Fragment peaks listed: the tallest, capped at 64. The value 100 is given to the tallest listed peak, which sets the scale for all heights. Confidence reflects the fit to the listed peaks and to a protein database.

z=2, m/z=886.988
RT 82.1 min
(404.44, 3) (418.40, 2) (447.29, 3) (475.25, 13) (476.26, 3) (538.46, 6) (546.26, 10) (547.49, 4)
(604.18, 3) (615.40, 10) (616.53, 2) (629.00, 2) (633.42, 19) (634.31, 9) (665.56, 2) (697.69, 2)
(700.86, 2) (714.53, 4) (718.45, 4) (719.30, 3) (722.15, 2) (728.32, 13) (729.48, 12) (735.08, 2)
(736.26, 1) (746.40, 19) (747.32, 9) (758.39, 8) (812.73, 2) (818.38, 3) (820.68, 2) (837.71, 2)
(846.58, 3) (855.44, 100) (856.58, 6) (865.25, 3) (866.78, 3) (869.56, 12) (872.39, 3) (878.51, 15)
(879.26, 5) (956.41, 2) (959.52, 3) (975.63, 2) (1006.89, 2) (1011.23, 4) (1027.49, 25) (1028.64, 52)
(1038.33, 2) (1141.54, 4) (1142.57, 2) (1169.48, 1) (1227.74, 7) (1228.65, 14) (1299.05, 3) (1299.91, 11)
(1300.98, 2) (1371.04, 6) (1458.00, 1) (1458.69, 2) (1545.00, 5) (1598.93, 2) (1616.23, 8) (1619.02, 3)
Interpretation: (+229.16)-SSAASIPLNVEAQTR (confident, 99%)
Mods: a TMT 6/10/11-plex tag on the N-terminus
Calculated mass: 1771.9631 Da
Backbone bonds with an ion: 5 of 14
Neutral mass: 1771.961 Da
Order not shown by the fragments: S1-A4, P7-V10, E11-T14
Explained peaks:
| m/z | ion |
|---|---|
| 447.29 | a3 |
| 475.25 | y4 or b3 |
| 546.26 | b4 |
| 604.18 | y5 |
| 615.40 | b5-H2O |
| 616.53 | b5-H2O isotope |
| 633.42 | b5 |
| 634.31 | b5 isotope |
| 718.45 | a6 |
| 728.32 | b6-H2O |
| 746.40 | b6 |
| 747.32 | b6 isotope |
| 1027.49 | y9 |
| 1227.74 | y11 |
| 1598.93 | b14 |

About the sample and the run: Digestion enzyme: trypsin. Note that the data were acquired on Orbitrap Fusion Lumos with CID fragmentation. Low-resolution MS/MS; allow 0.5 m/z on fragment masses.